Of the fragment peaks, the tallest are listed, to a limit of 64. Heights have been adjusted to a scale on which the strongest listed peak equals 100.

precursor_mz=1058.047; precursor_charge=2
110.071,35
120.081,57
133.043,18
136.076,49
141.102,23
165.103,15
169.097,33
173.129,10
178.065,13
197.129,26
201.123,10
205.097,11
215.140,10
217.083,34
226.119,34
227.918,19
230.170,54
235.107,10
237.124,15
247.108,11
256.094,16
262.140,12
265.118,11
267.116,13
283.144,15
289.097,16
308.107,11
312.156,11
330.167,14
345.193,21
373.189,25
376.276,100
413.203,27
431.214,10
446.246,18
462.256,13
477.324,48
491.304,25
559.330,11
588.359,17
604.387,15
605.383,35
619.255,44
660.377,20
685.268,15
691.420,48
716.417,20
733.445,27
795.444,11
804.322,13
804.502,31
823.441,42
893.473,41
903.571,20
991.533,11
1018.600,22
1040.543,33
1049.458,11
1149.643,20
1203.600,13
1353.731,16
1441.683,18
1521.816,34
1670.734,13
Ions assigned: 376.276 = y1 +K(tmt), 491.304 = y2 +D, 604.387 = y3 +I, 691.420 = y4 +S, 804.502 = y5 +I, 903.571 = y6 +V, 1018.600 = y7 +D, 1149.643 = y8 +M, 1353.731 = y10 +GF, 1521.816 = y12 +PA, 893.473 = y14(2+) +TY, 217.083 = b2 +TD, 330.167 = b3 +I, 431.214 = b4 +T, 312.156 = b3-H2O, 413.203 = b4-H2O, 226.119 = int. PAG, 373.189 = int. PAGF, 619.255 = int. PAGFMD, 120.081 = immonium F, 136.076 = immonium Y, 230.170 = intact tag
Candidate: TDITYPAGFMDVISIDK(tmt)
Probability: 99%
Monoisotopic mass: 2114.0808 Da
Bond coverage: 13 of 16
Source protein: Small ribosomal subunit protein eS4, X isoform (RPS4X, P62701)
Protein positions: 78-94
Taxon: Homo sapiens
Precursor neutral mass: 2114.079 Da
Order not shown by the fragments: T1-D2, P6-A7, G8-F9

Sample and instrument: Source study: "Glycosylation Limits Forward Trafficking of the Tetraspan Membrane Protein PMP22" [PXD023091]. Sample: Homo sapiens. Experimental condition: strain: HEK293; material: cell lysate; treatment: anti-myc co-immunoprecipitation (PMP22 bait); extract: anti-myc immunoprecipitate; method: TMT 6-plex, MudPIT LC-MS/MS. Digestion of the proteins employed trypsin. Fragment ions were generated by HCD.